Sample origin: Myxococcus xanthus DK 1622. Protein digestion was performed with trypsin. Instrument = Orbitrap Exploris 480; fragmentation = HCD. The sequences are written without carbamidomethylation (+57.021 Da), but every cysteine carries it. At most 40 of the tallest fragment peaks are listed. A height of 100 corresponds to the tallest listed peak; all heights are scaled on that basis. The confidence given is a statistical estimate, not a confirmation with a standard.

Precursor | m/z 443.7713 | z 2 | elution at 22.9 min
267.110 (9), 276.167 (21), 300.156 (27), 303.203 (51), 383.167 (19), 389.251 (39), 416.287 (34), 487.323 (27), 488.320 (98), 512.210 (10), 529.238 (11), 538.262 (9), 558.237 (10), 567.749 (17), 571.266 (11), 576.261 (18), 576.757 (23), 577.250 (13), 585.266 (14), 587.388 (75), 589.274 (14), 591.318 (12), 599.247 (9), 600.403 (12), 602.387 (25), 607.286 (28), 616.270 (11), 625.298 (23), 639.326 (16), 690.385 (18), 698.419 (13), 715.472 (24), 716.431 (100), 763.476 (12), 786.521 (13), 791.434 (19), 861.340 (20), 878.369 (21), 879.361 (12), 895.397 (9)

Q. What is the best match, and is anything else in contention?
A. GLEVVLTR
Posterior probability: 99%

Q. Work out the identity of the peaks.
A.
716.43,y6
488.32,y4
587.39,y5
389.25,y3
300.16,b3
276.17,y2
698.42,y6-18
Apparently also in the isolation window: QRDESFDKYIALGVK/4 at m/z 442.98, with y3 303.20, y4 416.29, y5 487.32, b4 529.24, b5 616.27, y7 763.48, b7 878.37